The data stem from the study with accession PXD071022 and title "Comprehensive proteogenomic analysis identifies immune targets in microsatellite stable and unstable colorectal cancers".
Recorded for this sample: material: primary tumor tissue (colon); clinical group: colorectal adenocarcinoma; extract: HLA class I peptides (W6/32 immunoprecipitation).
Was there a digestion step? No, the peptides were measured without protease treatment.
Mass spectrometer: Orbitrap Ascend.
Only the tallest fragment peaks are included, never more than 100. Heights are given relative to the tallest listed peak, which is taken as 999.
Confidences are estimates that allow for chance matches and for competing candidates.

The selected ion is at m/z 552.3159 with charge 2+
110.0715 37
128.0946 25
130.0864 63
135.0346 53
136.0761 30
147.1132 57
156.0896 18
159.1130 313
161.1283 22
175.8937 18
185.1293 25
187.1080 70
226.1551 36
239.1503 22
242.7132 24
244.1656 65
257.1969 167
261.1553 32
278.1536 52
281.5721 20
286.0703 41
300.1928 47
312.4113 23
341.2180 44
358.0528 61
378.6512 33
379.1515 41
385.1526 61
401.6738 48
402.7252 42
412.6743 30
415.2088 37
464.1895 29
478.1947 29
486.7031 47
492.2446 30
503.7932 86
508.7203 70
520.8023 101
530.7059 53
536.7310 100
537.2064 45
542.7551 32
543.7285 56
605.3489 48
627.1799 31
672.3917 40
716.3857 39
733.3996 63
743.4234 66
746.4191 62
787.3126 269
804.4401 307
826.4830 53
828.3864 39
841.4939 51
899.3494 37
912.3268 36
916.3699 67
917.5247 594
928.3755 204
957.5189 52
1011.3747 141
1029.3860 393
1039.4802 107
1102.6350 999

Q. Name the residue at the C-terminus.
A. Lysine, K.

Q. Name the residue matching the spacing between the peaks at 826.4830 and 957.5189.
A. The step is 131.0359; methionine (M) has residue mass 131.0405 and matches it.

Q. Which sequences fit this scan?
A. SVIAQQKAMK
Conf.: 99%

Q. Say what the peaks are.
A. y(8) = 917.52, a(2) = 159.11, y(7) = 804.44, b(2) = 187.11, y(6) = 733.40, y(1)-NH3 = 130.09, y(1) = 147.11, b(8) = 826.48, b(9) = 957.52, y(2) = 278.15, y(5) = 605.35, b(3) = 300.19, y(7)^2+ = 402.73

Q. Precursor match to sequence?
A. Error +0.3 ppm vs. calculated m/z 552.3157.

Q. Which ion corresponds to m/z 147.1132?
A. That peak, m/z 147.1132, is y(1): the last residue (K), charge 1+.

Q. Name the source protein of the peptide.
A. Cleavage and polyadenylation specificity factor subunit 2 (CPSF2, Q9P2I0), residues 671 to 680.

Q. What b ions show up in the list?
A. b2, b3, b8 and b9.